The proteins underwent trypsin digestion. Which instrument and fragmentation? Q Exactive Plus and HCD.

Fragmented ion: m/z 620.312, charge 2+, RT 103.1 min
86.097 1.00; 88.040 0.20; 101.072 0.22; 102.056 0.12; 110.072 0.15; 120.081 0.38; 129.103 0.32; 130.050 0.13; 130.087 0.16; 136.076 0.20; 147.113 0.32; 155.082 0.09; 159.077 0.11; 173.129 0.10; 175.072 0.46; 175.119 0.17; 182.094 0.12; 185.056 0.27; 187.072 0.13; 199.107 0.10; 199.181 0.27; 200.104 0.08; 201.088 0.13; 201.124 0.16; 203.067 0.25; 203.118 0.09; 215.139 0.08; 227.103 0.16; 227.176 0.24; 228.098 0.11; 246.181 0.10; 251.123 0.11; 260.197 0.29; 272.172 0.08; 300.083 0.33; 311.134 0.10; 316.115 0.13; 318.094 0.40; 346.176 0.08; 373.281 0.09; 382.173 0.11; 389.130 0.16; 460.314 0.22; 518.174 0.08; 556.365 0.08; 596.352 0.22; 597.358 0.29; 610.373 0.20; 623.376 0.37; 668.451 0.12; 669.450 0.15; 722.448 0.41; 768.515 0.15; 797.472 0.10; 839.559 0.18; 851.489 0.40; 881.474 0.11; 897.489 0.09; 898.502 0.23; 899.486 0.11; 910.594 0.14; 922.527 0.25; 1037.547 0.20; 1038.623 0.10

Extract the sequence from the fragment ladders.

Converting the precursor at m/z 620.312 (2+) to neutral mass gives 1238.609 Da.

y ladder as read from the C-terminus, with water plus a proton (19.018) as the base:
y1 147.113: +128.095 = K
y2 260.197: +113.084 = L/I
y3 373.281: +113.084 = L/I
y4 460.314: +87.033 = S
y5 623.376: +163.062 = Y
y6 722.448: +99.072 = V
y7 851.489: +129.041 = E
y8 922.527: +71.038 = A
y9 1037.547: +115.020 = D
MH+ exceeds the last y ion by 202.07, corresponding to a gap that may be A + M, or C + V, or D + S (this step gives no order)

b ladder as read from the N-terminus, with a proton (1.007) as the base:
b2 203.067: +202.060 = a gap that may be A + M, or C + V, or D + S (this step gives no order)
b3 318.094: +115.027 = D
b4 389.130: +71.036 = A
b5 518.174: +129.044 = E

Combined: <202.060>DAEVYSLLK. These steps give only the mass of each gap. Mass does not tell L from I, so L stands for either.

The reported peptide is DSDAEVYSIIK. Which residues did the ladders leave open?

DS accounts for the 202.060 gap (calc. 202.059).
The whole peptide comes to 1238.603 Da, against 1238.609 measured.

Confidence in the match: 0.99
Fragment annotation:
86.097 → L/I immonium
88.040 → a_1
102.056 → E immonium
129.103 → y_1-18
130.087 → y_1-17
136.076 → Y immonium
147.113 → y_1
159.077 → int. DA-28
173.129 → int. SI-28
175.072 → a_2
185.056 → b_2-18
187.072 → int. DA
199.181 → int. II-28
201.088 → int. AE
201.124 → int. SI
203.067 → b_2
227.176 → int. II
260.197 → y_2
300.083 → b_3-18
316.115 → int. DAE
318.094 → b_3
373.281 → y_3
389.130 → b_4
460.314 → y_4
518.174 → b_5
623.376 → y_5
722.448 → y_6
851.489 → y_7
922.527 → y_8
1037.547 → y_9